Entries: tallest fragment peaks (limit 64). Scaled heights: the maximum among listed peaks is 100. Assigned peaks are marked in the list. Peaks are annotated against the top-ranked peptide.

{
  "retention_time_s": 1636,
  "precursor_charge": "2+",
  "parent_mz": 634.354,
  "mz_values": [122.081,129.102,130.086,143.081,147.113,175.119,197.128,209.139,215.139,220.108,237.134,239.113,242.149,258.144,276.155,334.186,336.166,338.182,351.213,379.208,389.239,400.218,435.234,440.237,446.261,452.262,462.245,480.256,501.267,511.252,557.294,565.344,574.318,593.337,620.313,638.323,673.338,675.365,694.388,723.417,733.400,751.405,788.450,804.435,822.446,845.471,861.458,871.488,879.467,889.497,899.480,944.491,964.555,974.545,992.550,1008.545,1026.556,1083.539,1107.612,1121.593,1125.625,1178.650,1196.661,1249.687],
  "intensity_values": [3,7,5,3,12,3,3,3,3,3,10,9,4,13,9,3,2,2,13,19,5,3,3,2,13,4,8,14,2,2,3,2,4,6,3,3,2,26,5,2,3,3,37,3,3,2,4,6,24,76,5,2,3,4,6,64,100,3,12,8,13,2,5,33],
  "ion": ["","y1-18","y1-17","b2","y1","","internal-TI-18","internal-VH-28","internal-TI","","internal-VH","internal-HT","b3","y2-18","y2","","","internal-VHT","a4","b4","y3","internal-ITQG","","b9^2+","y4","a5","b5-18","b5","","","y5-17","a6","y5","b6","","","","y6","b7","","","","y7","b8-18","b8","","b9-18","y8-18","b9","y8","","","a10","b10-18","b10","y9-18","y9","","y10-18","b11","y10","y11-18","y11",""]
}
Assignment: AAVHTITQGLEK (almost certain, 99%)
Theoretical neutral mass: 1266.6932 Da | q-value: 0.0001 | Species: Staphylococcus aureus | Order not shown by the fragments: none

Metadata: The sample analysed here came from Staphylococcus aureus. Sample details: extract: insoluble protein fraction, trypsin digest. Proteolysis: trypsin. The instrument in this experiment was Q Exactive.